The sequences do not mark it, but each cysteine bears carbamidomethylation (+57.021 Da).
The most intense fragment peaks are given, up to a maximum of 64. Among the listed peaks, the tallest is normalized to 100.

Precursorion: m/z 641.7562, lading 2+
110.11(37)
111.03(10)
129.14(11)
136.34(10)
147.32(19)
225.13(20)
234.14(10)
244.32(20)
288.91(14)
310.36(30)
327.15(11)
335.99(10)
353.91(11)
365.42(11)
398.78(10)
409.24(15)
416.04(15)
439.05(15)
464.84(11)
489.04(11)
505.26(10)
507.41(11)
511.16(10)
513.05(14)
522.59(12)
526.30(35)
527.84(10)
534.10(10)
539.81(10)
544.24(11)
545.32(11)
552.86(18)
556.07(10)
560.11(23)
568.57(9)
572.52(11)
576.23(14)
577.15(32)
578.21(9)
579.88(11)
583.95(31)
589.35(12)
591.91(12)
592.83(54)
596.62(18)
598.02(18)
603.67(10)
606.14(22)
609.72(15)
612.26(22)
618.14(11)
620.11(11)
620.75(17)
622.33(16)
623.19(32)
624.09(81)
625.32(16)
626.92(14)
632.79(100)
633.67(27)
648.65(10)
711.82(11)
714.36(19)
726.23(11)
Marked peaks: 147.32 is y1 | 310.36 is y2 | 714.36 is y5 | 225.13 is b2 | 129.14 is y1-H2O | 632.79 is prec-H2O^2 | 136.34 is imm. Y
Best match: HSENTCDEYK (confidence 99%)
Calculated monoisotopic mass: 1281.4932 Da; Mass error: +3.6 ppm; From protein: Histone-lysine N-methyltransferase SETD2 (Setd2, E9Q5F9); Position in protein: 838-847; Neutral mass: 1281.498 Da; Stretches of unproven order: H1-S2, E3-T5, C6-E8

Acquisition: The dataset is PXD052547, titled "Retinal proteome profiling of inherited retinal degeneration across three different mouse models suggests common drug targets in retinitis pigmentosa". The sample was prepared from Mus musculus. The sample: material: retina; genotype: RhoP23H/WT heterozygous; health: retinitis pigmentosa model (autosomal dominant). The peptides result from digestion with trypsin. Mass spectrometer Orbitrap Fusion Lumos, fragmentation HCD. MS2 resolution: low (0.5 m/z tolerance).